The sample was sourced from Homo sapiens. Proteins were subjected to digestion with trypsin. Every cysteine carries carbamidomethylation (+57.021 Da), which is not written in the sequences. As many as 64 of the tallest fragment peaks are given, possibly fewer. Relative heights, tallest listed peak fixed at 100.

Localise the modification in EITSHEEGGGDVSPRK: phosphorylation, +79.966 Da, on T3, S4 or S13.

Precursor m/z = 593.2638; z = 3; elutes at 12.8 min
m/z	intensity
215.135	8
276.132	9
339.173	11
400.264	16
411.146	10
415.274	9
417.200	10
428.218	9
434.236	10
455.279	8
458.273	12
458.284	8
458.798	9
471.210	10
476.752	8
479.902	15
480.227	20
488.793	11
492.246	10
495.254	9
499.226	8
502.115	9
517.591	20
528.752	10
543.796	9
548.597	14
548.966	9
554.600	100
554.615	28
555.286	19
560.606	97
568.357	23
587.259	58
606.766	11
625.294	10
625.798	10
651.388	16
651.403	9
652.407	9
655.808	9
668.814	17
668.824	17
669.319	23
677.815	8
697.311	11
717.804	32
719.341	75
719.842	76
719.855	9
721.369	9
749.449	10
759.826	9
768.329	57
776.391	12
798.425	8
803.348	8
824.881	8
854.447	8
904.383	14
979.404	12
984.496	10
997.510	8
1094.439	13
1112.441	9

The site is S13: EITSHEEGGGDVS(ph)PRK. There is a fit between b6 at 697.311 and b11 at 1112.441 and S13, and none between b6 at 697.311 and b11 at 1112.441 and S4. The ion evidence from b6 at 697.311, y13++ at 717.804 and b11 at 1112.441 matches a modified S13 and not a modification on T3.

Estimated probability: 0.99
Assignments: a2 = 215.135; y3 = 400.264; y10-H3PO4++ = 492.246; parent-H3PO4+++ = 560.606; y5-H3PO4 = 568.357; parent-H2O+++ = 587.259; y12-H3PO4++ = 625.294; y12-H3PO4++ 13C = 625.798; y13-H3PO4++ = 668.814; a6 = 669.319; b6 = 697.311; y13++ = 717.804; y14-H3PO4++ = 719.341; y14-H3PO4++ 13C = 719.842; y14-NH3++ = 759.826; y14++ = 768.329; y15++ = 824.881; y9-H3PO4 = 854.447; b10-H2O = 979.404; b11-H2O = 1094.439; b11 = 1112.441